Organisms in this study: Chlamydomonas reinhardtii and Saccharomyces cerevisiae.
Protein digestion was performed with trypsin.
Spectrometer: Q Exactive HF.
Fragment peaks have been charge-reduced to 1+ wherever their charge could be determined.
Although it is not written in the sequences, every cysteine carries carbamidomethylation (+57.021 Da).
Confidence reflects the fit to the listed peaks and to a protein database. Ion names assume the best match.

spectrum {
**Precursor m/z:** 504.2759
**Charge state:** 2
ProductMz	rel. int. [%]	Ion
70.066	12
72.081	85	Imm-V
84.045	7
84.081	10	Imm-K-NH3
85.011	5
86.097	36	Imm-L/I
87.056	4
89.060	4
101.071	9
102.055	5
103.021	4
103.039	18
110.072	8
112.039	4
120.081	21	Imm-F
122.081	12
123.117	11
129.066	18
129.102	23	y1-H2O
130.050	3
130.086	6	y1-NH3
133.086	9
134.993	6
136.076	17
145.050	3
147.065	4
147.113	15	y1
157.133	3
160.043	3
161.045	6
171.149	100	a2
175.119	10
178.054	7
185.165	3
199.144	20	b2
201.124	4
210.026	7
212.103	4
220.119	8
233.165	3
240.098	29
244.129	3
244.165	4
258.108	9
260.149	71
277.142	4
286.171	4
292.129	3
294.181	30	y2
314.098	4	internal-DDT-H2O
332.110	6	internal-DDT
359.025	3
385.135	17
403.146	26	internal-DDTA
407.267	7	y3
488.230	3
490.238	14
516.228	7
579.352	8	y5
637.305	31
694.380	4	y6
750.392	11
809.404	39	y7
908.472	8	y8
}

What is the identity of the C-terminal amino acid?
K, that is, lysine.

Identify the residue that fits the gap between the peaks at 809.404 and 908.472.
The match is valine (V): gap 99.068, residue mass 99.068.

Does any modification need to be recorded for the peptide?
The answer is no.

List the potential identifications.
VVDDTAIFK
Reliability: secure
Competing matches: none